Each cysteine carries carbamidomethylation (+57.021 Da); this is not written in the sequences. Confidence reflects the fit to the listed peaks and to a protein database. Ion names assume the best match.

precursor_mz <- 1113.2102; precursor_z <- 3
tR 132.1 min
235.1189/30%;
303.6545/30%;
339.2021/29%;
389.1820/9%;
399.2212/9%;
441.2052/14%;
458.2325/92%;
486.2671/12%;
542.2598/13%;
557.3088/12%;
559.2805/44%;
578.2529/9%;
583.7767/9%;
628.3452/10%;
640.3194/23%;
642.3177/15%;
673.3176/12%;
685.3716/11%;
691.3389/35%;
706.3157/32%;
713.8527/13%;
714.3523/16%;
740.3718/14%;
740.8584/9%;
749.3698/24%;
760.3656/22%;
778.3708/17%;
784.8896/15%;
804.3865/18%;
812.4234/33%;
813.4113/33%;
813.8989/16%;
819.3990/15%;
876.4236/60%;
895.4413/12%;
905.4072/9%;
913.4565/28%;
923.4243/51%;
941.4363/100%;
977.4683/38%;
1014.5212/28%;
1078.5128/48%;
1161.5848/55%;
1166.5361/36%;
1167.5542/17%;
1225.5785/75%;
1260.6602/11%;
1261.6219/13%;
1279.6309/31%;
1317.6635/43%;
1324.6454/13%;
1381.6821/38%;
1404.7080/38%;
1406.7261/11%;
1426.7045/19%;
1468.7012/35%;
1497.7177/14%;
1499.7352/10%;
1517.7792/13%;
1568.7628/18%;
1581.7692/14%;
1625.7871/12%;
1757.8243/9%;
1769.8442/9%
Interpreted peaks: 458.23: y4 | 559.28: y5 | 706.32: y6 | 819.40: y7 | 876.42: y8 | 977.47: y9 | 1078.51: y10 | 1225.58: y11 | 1324.65: y12 | 1381.68: y13 | 1468.70: y14 | 1581.77: y15 | 1769.84: y17 | 235.12: b2 | 578.25: b5 | 691.34: b6 | 778.37: b7 | 941.44: b8 | 1166.54: b10 | 583.78: b10^2 | 1279.63: b11 | 640.32: b11^2 | 1426.70: b12 | 713.85: b12^2 | 1497.72: b13 | 749.37: b13^2 | 1568.76: b14 | 784.89: b14^2 | 1625.79: b15 | 813.41: b15^2 | 441.21: y4-NH3 | 542.26: y5-NH3 | 642.32: y6-CH4SO | 812.42: y8-CH4SO | 1014.52: y10-CH4SO | 1161.58: y11-CH4SO | 1260.66: y12-CH4SO | 1404.71: y14-CH4SO | 673.32: b6-H2O | 760.37: b7-H2O | 923.42: b8-H2O | 1261.62: b11-H2O | 740.37: b13-H2O^2 | 740.86: b13-NH3^2 | 804.39: b15-H2O^2 | 339.20: PQL internal | 389.18: YPQ internal | 486.27: PQLF internal | 557.31: PQLFA internal | 628.35: PQLFAA internal | 714.35: b12^2+i
Proposed sequence: HPEDVLSYPQLFAAGMLSGVFTTGIM[Oxidation]TPGER
Conf.: very high
Theoretical neutral mass: 3336.6159 Da
Precursor error: -2.1 ppm
Explained intensity: 86%
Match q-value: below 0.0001
From protein: Mitochondrial carnitine/acylcarnitine carrier protein (SLC25A20, O43772)
Position in protein: 103-133
Protein's organism: Homo sapiens
Measured neutral mass: 3336.609 Da
Residues the ladder does not order: H1-P2, E3-V5, P9-Q10, P28-R31

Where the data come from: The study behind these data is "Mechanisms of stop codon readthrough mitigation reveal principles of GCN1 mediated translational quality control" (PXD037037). The study covers Caenorhabditis elegans and Homo sapiens. The proteins were cleaved with trypsin. MS instrument: Q Exactive HF | fragmentation: HCD.